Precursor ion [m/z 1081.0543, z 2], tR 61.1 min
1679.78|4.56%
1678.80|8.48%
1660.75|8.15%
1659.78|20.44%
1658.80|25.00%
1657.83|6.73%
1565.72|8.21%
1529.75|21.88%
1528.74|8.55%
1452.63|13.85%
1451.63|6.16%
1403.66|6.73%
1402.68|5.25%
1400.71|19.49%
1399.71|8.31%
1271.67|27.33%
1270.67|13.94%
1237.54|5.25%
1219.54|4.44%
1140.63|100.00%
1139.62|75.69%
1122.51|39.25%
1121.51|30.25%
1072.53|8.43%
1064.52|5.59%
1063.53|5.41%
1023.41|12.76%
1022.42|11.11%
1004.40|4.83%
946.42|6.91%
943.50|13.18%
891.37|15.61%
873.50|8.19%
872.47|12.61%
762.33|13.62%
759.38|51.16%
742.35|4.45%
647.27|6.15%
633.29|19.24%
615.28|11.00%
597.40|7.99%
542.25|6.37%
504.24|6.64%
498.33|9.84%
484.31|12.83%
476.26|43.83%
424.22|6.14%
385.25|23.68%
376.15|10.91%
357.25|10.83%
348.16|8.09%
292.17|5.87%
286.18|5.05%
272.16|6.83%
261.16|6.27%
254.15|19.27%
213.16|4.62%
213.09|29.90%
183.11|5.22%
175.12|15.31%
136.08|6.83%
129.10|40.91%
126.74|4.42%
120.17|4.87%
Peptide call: VTAIVLINTDPGGEEEVYNK
Certainty: probable
Modifications: none; Error: -0.5 ppm; Cleavages seen: 8 of 19; Observed mass: 2160.094 Da; Cleavage: one end was not made by the enzyme; Residues whose order the peaks leave open: V1-A3, N8-D10, P11-V17, N19-K20
Fragment ions: 261.16 y2, 424.22 y3, 1121.51 y10, 1451.63 y13, 272.16 b3, 385.25 b4, 484.31 b5, 597.40 b6, 129.10 y1-H2O, 1659.78 y15-H2O, 1660.75 y15-NH3, 183.11 b2-H2O, 254.15 b3-H2O, 357.25 a4, 136.08 imm. Y, 1122.51 y10 iso1

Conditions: Conditions of this sample: organism: Metallosphaera javensis; material: whole cells; treatment: none (host monoculture). Enzymatic digestion was performed using trypsin. The mass spectrometer used was Orbitrap Exploris 480, with HCD as the fragmentation method.